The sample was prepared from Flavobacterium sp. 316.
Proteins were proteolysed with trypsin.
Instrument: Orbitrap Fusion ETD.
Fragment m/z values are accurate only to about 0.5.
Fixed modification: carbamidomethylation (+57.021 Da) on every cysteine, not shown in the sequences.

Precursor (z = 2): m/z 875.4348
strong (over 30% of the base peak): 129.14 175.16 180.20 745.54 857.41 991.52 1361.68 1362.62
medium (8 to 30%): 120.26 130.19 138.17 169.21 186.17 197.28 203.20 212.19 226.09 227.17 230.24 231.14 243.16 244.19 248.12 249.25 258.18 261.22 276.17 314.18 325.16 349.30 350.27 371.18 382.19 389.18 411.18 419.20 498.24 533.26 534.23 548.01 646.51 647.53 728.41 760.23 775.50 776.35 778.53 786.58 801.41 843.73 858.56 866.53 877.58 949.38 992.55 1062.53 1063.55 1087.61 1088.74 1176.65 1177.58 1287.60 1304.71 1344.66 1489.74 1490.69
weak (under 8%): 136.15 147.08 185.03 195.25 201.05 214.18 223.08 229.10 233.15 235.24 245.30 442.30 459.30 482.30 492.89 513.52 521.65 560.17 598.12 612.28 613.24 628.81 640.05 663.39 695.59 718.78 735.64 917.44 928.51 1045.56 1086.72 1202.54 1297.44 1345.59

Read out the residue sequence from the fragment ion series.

A neutral mass of 1748.855 Da follows from the precursor at m/z 875.4348 with charge 2+.

Stepping through the y ions from the C-terminus, beginning from water plus a proton (19.018):
y1 175.16: +156.14 = R
y3 419.20: +244.04 = a gap that could be D + E, or F + P, or L/I + M, or M(+15.99) + P
y4 533.26: +114.06 = N
y5 646.51: +113.25 = L/I
y6 775.50: +128.99 = E
y8 991.52: +216.02 = a gap that could be D + T, or E + S
y9 1062.53: +71.01 = A
y10 1176.65: +114.12 = N
y11 1304.71: +128.06 = K/Q
y12 1361.68: +56.97 = G
y13 1489.74: +128.06 = K/Q
From the last y ion up to MH+: 260.12 = a gap that could be E + M, or F + L/I, or L/I + M(+15.99), or P + Y

The b-ion series, read from the N-terminus, with a start of 1.007 (one proton):
b2 261.22: +260.21 = a gap that could be E + M, or F + L/I, or L/I + M(+15.99), or P + Y
b3 389.18: +127.96 = K/Q

Putting the steps together: {260.21}(K/Q)G(K/Q)NA{216.02}ELN{244.04}R. This is not a full sequence. Each L may be isoleucine.

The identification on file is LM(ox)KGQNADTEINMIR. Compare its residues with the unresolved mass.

The gap of 260.21 is LM(ox), calculated 260.119.
The gap of 216.02 is DT, calculated 216.075.
The gap of 244.04 is MI, calculated 244.125.
Peptide mass: 1748.855 Da (calculated).

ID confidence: 99%
Fragment ions:
175.16	y1+
419.20	y3+
533.26	y4+
646.51	y5+
775.50	y6+
991.52	y8+
1062.53	y9+
1176.65	y10+
1304.71	y11+
1361.68	y12+
1489.74	y13+
745.54	y13++
261.22	b2+
389.18	b3+
1045.56	y9-NH3+
1287.60	y11-NH3+
1344.66	y12-NH3+
243.16	b2-H2O+
371.18	b3-H2O+
857.41	b8-NH3+
1087.61	b10-NH3+
233.15	a2+
866.53	precursor-H2O++
858.56	b8-NH3+ isotope
992.55	y8+ isotope
1088.74	b10-NH3+ isotope
1177.58	y10+ isotope
1345.59	y12-NH3+ isotope
1362.62	y12+ isotope
1490.69	y13+ isotope